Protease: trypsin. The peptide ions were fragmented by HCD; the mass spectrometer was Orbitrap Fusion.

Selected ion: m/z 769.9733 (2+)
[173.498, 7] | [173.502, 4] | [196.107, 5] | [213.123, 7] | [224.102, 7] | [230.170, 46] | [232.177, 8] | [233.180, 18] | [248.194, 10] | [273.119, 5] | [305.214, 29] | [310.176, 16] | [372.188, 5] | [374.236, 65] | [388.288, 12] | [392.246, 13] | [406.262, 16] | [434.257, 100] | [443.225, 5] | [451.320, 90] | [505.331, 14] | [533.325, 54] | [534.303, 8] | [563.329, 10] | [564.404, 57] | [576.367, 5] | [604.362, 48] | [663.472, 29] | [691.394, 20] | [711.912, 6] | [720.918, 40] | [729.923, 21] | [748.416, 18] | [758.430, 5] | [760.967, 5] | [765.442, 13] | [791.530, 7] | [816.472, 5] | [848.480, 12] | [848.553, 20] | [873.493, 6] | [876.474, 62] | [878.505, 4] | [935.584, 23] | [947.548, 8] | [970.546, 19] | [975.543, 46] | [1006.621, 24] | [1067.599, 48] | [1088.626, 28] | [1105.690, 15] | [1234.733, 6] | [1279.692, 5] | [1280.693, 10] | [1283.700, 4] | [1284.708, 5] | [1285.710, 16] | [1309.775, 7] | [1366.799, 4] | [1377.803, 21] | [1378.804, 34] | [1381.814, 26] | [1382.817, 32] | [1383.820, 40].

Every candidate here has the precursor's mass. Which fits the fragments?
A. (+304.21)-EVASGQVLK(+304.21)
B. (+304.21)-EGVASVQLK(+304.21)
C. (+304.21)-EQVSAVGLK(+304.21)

(+304.21)-EVASGQVLK(+304.21), labeled A.

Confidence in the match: 99%
Fragment matches:
b1: 434.257
y1: 451.320
b6: 876.474
y2: 564.404
b2: 533.325
b3: 604.362
b7: 975.543
tag ion: 305.214
y3: 663.472
b8: 1088.626
y7: 1006.621
y6: 935.584
b4: 691.394
y5: 848.553
b5: 748.416
a1: 406.262
y8: 1105.690
a2: 505.331
a6: 848.480
a7: 947.548
y4: 791.530
a3: 576.367
p-H2O^2: 760.967
internal SGQV: 372.188
internal SGQ: 273.119